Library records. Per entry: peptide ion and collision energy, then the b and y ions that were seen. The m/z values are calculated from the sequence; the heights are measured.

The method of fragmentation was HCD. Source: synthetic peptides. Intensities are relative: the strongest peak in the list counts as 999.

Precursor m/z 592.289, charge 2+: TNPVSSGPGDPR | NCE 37
175.119 / 49 y1
216.098 / 142 b2
272.172 / 999 y2
299.651 / 1 y6++
313.151 / 31 b3
387.199 / 1 y3
412.219 / 7 b4
444.220 / 1 y4
484.743 / 10 y10++
541.273 / 25 y5
598.294 / 41 y6
685.326 / 44 y7
772.358 / 151 y8
871.427 / 27 y9
968.480 / 51 y10

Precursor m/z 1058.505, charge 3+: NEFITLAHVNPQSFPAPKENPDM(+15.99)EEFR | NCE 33
175.119 / 103 y1
226.119 / 92 y3++
244.093 / 833 b2
322.187 / 263 y2
391.161 / 999 b3
451.230 / 74 y3
504.245 / 107 b4
580.273 / 33 y4
605.293 / 97 b5
655.788 / 17 y10++
682.852 / 13 b12++
704.314 / 250 y11++
718.377 / 44 b6
726.367 / 32 b13++
727.308 / 131 y5
788.359 / 121 y13++
861.893 / 28 y14++
905.409 / 15 y15++
926.473 / 88 b8
932.473 / 13 b17++
939.388 / 130 y7
969.439 / 14 y16++
1017.965 / 61 y17++
1025.542 / 123 b9
1053.431 / 93 y8
1074.986 / 37 y18++
1124.521 / 21 y19++
1139.584 / 175 b10
1182.473 / 62 y9
1228.569 / 41 y21++
1285.111 / 18 y22++
1310.568 / 19 y10
1335.635 / 25 y23++
1364.696 / 22 b12
1407.621 / 117 y11
1451.728 / 19 b13
1478.658 / 25 y12
1575.711 / 131 y13
1598.796 / 39 b14
1766.886 / 20 b16

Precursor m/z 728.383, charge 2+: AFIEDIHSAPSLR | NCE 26
175.119 / 190 y1
219.113 / 465 b2
332.197 / 202 b3
384.212 / 71 y7++
440.754 / 78 y8++
461.239 / 67 b4
472.288 / 522 y4
498.267 / 104 y9++
543.325 / 356 y5
562.788 / 292 y10++
576.266 / 398 b5
619.330 / 630 y11++
630.357 / 726 y6
689.350 / 165 b6
692.865 / 106 y12++
767.416 / 999 y7
826.409 / 319 b7
880.500 / 330 y8
913.441 / 218 b8
984.479 / 222 b9
995.527 / 368 y9
1124.569 / 408 y10
1237.654 / 150 y11

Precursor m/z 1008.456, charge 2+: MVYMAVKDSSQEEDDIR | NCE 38
175.119 / 211 y1
231.116 / 412 b2
288.203 / 999 y2
394.180 / 563 b3
403.230 / 171 y3
525.220 / 40 b4
596.257 / 51 b5
647.299 / 49 y5
991.433 / 44 y8
1078.465 / 392 y9
1193.492 / 368 y10
1321.587 / 273 y11
1420.655 / 148 y12
1491.692 / 140 y13